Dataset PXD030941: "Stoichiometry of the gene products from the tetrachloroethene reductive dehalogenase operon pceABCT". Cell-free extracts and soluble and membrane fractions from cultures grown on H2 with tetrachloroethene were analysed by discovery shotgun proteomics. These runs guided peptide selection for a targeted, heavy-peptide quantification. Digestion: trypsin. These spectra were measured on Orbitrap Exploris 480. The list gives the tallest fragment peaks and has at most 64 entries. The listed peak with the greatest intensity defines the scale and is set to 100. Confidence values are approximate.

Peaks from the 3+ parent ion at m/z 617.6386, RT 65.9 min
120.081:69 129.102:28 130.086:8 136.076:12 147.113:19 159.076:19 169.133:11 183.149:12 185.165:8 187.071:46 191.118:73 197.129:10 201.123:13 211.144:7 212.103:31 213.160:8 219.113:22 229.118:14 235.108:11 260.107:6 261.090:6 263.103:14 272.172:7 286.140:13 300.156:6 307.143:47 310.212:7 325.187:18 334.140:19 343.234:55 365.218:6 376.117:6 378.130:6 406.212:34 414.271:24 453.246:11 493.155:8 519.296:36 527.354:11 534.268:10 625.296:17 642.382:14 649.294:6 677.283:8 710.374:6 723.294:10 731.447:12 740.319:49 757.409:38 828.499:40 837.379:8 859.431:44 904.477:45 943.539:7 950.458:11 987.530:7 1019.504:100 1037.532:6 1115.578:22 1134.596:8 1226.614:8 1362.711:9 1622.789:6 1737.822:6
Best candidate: LDMEVEFKPIDWNSK
Match confidence: very strong
Formula: C84H127N19O26S
Precursor error: +1.0 ppm
Intensity explained: 20%
Bonds covered: 9 of 14
Measured neutral mass: 1849.894 Da
Stretches of unproven order: M3-E4, V5-E6, P9-I10, W12-S14
Assignments:
m/z 120.081: imm(F)
m/z 129.102: y1-H2O
m/z 130.086: y1-NH3
m/z 147.113: y1
m/z 201.123: a2
m/z 229.118: b2
m/z 534.268: y4
m/z 649.294: y5
m/z 859.431: y7
m/z 987.530: y8
m/z 1134.596: y9
m/z 1362.711: y11
m/z 1622.789: y13
m/z 1737.822: y14
Likely co-fragmented peptide: DAVPNLQGDDPIVIVC(+57.02)K [z=3] - b2 187.071, b3 286.140, y2 307.143, y3 406.212, y4 519.296, y6 731.447, y7 828.499, y10 1115.578